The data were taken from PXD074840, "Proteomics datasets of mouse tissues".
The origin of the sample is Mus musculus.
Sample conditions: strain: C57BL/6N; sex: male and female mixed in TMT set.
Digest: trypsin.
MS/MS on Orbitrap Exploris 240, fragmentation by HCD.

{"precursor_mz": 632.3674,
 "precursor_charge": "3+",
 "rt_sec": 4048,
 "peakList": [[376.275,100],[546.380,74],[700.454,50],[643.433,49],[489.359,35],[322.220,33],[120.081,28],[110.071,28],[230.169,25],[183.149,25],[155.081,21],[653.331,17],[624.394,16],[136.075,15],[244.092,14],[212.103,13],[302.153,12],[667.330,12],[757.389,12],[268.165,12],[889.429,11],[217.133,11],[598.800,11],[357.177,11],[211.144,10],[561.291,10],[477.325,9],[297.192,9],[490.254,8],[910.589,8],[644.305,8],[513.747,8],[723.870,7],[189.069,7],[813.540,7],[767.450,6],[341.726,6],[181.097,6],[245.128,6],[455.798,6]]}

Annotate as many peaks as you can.
376.275: y1, 489.359: y2, 546.380: y3, 643.433: y4, 322.220: y4^2, 700.454: y5, 813.540: y6, 910.589: y7, 455.798: y7^2, 189.069: b2, 302.153: b3, 644.305: b6, 757.389: b7, 155.081: int(GP), 183.149: int(PL-CO), 211.144: int(PL), 212.103: int(GPG), 244.092: int(DQ), 268.165: int(PLG), 357.177: int(DQL), 230.169: intact tag

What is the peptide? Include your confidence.
1. MGLVDQLVEPLGPGIK(tmt) | high

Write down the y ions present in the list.
y1, y2, y3, y4, y5, y6 and y7.

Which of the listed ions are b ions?
b2, b3, b6 and b7.